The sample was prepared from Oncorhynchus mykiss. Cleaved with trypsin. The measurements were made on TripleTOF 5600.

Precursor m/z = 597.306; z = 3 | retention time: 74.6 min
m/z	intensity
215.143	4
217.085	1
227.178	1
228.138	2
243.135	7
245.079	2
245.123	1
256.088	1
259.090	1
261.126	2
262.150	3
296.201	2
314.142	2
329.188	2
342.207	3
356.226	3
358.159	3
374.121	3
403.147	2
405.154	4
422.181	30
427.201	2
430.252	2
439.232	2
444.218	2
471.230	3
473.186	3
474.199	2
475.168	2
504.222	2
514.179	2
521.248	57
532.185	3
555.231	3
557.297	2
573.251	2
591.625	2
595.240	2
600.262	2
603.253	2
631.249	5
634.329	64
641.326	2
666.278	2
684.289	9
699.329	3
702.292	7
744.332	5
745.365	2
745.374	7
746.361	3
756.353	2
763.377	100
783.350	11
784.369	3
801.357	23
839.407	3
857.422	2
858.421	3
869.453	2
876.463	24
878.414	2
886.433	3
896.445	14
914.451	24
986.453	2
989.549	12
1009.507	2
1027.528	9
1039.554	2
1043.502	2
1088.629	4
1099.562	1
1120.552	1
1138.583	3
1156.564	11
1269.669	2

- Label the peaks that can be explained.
  y2 +SR at 262.15 | y3 +C[Carbamidomethyl] at 422.18 | y4 +V at 521.25 | y4++ at 261.13 | y5 +I at 634.33 | y6 +E at 763.38 | y7 +I at 876.46 | y8 +L at 989.55 | y9 +V at 1088.63 | b3 +GLG at 228.14 | b4 +T at 329.19 | b5 +D at 444.22 | b6 +E at 573.25 | b7 +E at 702.29 | b8 +V at 801.36 | b9 +L at 914.45 | b10 +I at 1027.53 | b11 +E at 1156.56 | b12 +I at 1269.67 | y2-NH3 at 245.12 | y3-NH3 at 405.15 | y4-NH3 at 504.22 | y6-H2O at 745.37 | y6-NH3 at 746.36 | y15-NH3++ at 858.42 | b6-H2O at 555.23 | b7-H2O at 684.29 | b8-H2O at 783.35 | b9-H2O at 896.45 | b10-H2O at 1009.51 | b11-H2O at 1138.58 | prec-NH3+++ at 591.63 | int IE at 243.14 | int EE at 259.09 | int EEV at 358.16 | int DEE at 374.12 | int GTDE at 403.15 | int DEEV at 473.19 | int TDEE at 475.17

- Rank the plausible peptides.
  GLGTDEEVLIEIVC[Carbamidomethyl]SR
Assignment confidence: near certain
Other possibilities: nothing close

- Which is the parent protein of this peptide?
  Annexin (A0A8C7T1F0), residues 131 to 146 (shared; other genes: 2).

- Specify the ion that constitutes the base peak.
  m/z 763.377 is assigned as y6, that is, the last 6 residues (EIVCSR), charge 1+.

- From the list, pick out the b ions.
  b3, b4, b5, b6, b7, b8, b9, b10, b11 and b12.

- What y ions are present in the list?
  y2, y3, y4, y5, y6, y7, y8 and y9.